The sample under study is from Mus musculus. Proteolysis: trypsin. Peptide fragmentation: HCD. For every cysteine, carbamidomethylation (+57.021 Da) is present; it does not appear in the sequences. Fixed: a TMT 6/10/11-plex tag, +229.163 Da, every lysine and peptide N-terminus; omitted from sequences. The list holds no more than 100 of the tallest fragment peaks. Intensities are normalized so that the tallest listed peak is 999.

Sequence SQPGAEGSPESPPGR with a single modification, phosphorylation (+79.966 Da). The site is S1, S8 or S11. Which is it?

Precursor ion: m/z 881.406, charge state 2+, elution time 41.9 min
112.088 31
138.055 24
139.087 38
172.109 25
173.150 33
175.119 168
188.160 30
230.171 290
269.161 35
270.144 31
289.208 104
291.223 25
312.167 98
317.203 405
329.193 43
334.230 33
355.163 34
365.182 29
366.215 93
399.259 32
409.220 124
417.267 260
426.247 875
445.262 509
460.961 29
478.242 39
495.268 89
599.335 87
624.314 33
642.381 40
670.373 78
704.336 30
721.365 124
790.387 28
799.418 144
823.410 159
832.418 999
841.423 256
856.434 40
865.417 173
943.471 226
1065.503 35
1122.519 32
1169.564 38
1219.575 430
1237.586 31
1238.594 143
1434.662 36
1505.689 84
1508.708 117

The modification sits at S11, so the peptide is SQPGAEGSPES(+79.97)PPGR. The signal assigned to b8 at 943.471 and b10 at 1169.564 is compatible with S11 and not with S8. ion(s): b1 at 317.203, b2 at 445.262 and b8 at 943.471 | fits: S11 | does not fit: S1.

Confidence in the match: 0.99
What each peak is: 832.418: precursor-H3PO4^2 | 426.247: y4 | 445.262: b2 | 1219.575: y13-H3PO4 | 317.203: b1 | 230.171: whole tag | 417.267: a2 | 943.471: b8 | 865.417: y9-H3PO4 | 175.119: y1 | 799.418: b6 | 1238.594: b11-H3PO4 | 409.220: y4-NH3 | 721.365: y7-H3PO4 | 289.208: a1 | 312.167: y3-NH3 | 495.268: y5-H3PO4 | 599.335: b4 | 670.373: b5 | 329.193: y3 | 856.434: b7 | 642.381: a5 | 1169.564: b10 | 1065.503: y11-H3PO4 | 355.163: int PGAE | 624.314: y6-H3PO4 | 1122.519: y12-H3PO4 | 112.088: imm R-NH3